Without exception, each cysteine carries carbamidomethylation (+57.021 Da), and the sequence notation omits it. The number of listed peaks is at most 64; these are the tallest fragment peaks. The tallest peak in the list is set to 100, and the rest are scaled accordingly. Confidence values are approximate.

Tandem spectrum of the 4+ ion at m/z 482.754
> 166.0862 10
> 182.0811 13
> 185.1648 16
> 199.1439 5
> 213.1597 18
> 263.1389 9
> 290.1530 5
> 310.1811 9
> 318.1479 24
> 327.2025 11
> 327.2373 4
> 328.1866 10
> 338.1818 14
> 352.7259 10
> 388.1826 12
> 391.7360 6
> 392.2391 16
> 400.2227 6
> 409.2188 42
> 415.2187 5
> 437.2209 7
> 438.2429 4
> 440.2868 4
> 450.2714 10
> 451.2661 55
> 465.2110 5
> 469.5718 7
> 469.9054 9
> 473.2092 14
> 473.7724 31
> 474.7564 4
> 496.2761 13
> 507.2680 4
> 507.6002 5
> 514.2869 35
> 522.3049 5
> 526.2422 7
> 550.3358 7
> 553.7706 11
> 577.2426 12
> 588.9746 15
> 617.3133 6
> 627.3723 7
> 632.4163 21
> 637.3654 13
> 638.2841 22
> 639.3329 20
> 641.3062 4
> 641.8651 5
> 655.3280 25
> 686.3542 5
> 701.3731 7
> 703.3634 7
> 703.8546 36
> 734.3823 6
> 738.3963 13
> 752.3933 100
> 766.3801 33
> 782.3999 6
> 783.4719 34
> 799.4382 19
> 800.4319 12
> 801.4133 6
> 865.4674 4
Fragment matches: 182.08 [y1 +Y]; 338.18 [y2 +R]; 409.22 [y3 +A]; 522.30 [y4 +L]; 310.18 [y5++ +P]; 734.38 [y6 +D]; 617.31 [y10++]; 655.33 [b12++]; 437.22 [b12+++]; 703.85 [b13++ +P]; 469.57 [b13+++]; 507.27 [b14+++ +L]; 474.76 [b9-H2O++]; 469.91 [b13+++ iso1]; 507.60 [b14+++ iso1]
Peptide: AVRDGPVDRLDDPLARY
Probability correct: 0.99
Mods: none
Monoisotopic mass: 1926.9912 Da
Cleavages seen: 7 of 16
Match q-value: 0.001
Measured neutral mass: 1926.987 Da

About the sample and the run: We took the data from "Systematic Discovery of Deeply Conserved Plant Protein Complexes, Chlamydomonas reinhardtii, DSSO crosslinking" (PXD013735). The sample material stems from Chlamydomonas reinhardtii. Co-fractionation and crosslinking mass spectrometry to discover conserved protein complexes in Chlamydomonas reinhardtii. A native cell extract was separated by size exclusion chromatography. Each fraction was crosslinked with DSSO and digested with trypsin or chymotrypsin, and each digest was run twice. Sample details: run type: fraction series; strain: UTEX 90; material: whole-cell native extract; treatment: DSSO crosslinking (0.5 mM, 1 hour); extract: size exclusion chromatography fraction of native extract; fraction: SEC fraction 6. Enzyme used for proteolysis: chymotrypsin. Instrument = Orbitrap Fusion Lumos; fragmentation = CID.